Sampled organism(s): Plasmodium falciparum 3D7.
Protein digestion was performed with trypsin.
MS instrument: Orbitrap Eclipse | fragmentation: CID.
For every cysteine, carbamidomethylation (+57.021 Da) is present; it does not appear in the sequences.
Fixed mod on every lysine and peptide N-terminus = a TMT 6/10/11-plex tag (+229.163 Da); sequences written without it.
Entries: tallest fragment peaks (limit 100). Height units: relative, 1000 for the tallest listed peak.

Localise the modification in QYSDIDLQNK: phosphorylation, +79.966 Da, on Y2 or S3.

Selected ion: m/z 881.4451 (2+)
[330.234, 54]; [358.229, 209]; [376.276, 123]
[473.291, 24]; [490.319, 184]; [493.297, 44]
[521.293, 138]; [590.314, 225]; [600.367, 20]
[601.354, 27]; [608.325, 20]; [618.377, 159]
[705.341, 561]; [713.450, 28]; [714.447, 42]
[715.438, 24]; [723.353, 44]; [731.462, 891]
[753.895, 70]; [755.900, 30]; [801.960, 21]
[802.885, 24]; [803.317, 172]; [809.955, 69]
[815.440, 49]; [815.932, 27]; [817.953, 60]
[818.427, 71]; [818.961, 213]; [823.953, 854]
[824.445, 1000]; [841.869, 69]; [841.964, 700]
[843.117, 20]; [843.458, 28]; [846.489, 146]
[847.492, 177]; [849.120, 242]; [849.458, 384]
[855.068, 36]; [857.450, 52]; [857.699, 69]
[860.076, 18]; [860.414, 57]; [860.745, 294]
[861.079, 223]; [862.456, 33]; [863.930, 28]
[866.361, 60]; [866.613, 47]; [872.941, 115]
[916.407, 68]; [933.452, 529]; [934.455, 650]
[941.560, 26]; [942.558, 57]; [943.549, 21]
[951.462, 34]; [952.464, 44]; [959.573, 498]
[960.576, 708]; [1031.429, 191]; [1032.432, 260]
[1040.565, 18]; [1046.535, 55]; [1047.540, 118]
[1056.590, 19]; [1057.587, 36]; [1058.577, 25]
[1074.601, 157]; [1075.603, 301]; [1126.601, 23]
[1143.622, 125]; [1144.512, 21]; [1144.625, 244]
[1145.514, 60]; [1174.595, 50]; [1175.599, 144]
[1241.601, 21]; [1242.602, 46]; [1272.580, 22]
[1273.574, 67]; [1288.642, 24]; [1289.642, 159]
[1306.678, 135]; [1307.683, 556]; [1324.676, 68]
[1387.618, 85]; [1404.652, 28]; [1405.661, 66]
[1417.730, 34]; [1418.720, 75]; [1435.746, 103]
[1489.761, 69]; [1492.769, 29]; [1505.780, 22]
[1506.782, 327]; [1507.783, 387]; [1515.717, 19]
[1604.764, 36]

A fit to b2 at 521.293 and y8 at 1241.601 is obtained with S3 and not with Y2. Result: site S3, QYS(+79.97)DIDLQNK.

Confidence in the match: firm
Annotation: 376.276 -> y1; 490.319 -> y2; 618.377 -> y3; 731.462 -> y4; 846.489 -> y5; 959.573 -> y6; 1074.601 -> y7; 1241.601 -> y8; 1404.652 -> y9; 358.229 -> b1; 521.293 -> b2; 803.317 -> b4; 916.407 -> b5; 1031.429 -> b6; 1144.512 -> b7; 1272.580 -> b8; 473.291 -> y2-NH3; 600.367 -> y3-H2O; 601.354 -> y3-NH3; 713.450 -> y4-H2O; 941.560 -> y6-H2O; 1056.590 -> y7-H2O; 1143.622 -> y8-H3PO4; 1306.678 -> y9-H3PO4; 590.314 -> b3-H3PO4; 705.341 -> b4-H3PO4; 818.427 -> b5-H3PO4; 933.452 -> b6-H3PO4; 1046.535 -> b7-H3PO4; 1174.595 -> b8-H3PO4; 1288.642 -> b9-H3PO4; 330.234 -> a1; 493.297 -> a2